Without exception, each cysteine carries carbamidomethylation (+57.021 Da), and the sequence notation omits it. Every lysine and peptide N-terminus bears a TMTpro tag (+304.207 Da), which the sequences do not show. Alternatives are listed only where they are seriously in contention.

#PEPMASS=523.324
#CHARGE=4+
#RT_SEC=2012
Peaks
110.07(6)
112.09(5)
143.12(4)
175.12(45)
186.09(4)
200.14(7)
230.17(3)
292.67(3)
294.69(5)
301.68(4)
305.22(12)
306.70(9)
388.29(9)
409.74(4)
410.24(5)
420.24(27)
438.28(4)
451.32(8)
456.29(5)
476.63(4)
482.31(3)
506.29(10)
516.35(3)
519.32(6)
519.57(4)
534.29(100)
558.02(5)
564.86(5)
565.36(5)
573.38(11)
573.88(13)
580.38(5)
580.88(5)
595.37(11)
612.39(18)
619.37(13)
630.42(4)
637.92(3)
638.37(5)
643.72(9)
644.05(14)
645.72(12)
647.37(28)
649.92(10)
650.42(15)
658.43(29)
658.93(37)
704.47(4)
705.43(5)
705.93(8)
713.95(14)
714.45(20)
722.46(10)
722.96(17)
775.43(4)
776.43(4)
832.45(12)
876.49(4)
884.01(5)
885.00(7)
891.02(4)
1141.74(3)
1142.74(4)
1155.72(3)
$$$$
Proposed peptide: DNIQGITKPAIRR
Assignment confidence: 99%
Mods: only the fixed ones
Molecular formula: C79[13C]14H162N24[15N]4O25
Monoisotopic mass: 2089.2617 Da
Share of listed intensity explained: 72%
Bonds covered: 8 of 12
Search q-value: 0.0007
Species: Homo sapiens
Peak identities: y1 175.12, y5 612.39, y5++ 306.70, y7++ 573.38, y9++ 658.43, y10++ 722.46, b1 420.24, b2 534.29, b3 647.37, b4 775.43, b5 832.45, y5-NH3 595.37, y7-NH3++ 564.86, y9-NH3++ 649.92, y10-NH3++ 713.95, a2 506.29, a3 619.37, int QG 186.09, int PAIR 438.28, int GITK 704.47, immonium R-NH3 112.09, cleaved tag 305.22, y7-NH3++ 13C 565.36, y7++ 13C 573.88, y9-NH3++ 13C 650.42, y9++ 13C 658.93, y10-NH3++ 13C 714.45, y10++ 13C 722.96

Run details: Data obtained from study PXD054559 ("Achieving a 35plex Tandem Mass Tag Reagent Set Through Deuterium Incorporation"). The sample comes from Homo sapiens. The peptides result from digestion with trypsin. How were the ions fragmented? By HCD.